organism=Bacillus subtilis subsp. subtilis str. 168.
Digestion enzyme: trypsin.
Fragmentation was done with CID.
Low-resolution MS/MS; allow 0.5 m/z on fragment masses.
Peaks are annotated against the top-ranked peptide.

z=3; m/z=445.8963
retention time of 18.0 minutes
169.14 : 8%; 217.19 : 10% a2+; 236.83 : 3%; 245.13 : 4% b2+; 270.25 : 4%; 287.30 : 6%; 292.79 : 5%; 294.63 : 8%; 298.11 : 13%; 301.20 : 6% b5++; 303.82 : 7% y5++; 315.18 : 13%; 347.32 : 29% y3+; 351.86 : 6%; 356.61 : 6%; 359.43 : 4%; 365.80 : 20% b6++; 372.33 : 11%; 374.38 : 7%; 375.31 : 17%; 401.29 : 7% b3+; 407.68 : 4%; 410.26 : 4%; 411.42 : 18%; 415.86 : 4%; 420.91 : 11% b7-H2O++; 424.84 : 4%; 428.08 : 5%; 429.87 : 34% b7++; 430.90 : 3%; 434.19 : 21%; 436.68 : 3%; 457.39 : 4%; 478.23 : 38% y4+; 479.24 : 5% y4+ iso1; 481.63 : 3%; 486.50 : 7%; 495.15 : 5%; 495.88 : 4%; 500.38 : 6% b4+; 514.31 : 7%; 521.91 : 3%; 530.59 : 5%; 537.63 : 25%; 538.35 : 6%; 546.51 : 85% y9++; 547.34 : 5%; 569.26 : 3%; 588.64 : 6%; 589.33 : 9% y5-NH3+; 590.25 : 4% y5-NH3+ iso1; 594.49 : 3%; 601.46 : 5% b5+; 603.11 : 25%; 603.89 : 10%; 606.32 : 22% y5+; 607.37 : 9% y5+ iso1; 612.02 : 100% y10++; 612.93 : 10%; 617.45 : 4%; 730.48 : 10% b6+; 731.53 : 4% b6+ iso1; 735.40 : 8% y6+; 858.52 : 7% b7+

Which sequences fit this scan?
LMRVTEQMAEK (prob. 99%)

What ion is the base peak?
The peak at m/z 612.02 is the ion y10++, which here means the last 10 residues (MRVTEQMAEK), charge 2+.

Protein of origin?
Nucleoside diphosphate kinase (ndk, P31103), residues 38 to 48.